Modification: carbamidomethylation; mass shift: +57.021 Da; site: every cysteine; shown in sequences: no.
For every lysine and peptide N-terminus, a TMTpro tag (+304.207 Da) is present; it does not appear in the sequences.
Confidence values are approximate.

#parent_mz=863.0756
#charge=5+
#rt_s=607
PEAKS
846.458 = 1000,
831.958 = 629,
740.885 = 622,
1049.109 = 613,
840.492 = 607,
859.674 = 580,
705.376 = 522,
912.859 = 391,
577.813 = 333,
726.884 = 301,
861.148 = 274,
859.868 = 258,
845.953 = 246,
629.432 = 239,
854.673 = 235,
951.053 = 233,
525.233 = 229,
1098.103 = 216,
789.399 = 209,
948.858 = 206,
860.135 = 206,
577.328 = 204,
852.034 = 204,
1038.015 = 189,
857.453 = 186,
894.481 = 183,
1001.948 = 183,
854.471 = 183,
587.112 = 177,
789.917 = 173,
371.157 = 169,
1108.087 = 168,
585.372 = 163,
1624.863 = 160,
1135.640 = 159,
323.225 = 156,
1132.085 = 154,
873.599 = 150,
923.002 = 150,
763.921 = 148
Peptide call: ETPGRPPDPTGAPLPGPTGDPVKPTSLETPSAPLLSR - 0.90
Formula: C179[13C]14H314N46[15N]4O60
Monoisotopic mass: 4310.3407 Da
Precursor mass error: +0.2 ppm
Fragment assignments: int(DPTG) 371.157; int(PGPTGD) 525.233; b8++ 577.813; y5+ 585.372; int(PVK) 629.432; b11++ 705.376; b12++ 740.885; y8+ 840.492; b14++ 845.953; precursor-NH3^5 859.674; precursor-NH3^5 13C 859.868; b15++ 894.481; b16++ 923.002; y15++ 951.053; y17++ 1049.109; y18-NH3++ 1098.103; b20++ 1108.087

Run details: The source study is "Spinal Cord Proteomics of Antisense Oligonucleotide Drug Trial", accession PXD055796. Sample source (organism): Homo sapiens. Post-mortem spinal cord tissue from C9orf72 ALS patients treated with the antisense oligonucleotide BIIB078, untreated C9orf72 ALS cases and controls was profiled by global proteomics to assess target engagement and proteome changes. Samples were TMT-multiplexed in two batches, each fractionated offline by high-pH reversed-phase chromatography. Experimental condition: run type: fraction series; material: spinal cord tissue; extract: high-pH reversed-phase peptide fraction; fraction: 87. The protease used was trypsin. Setup: Orbitrap Astral, HCD.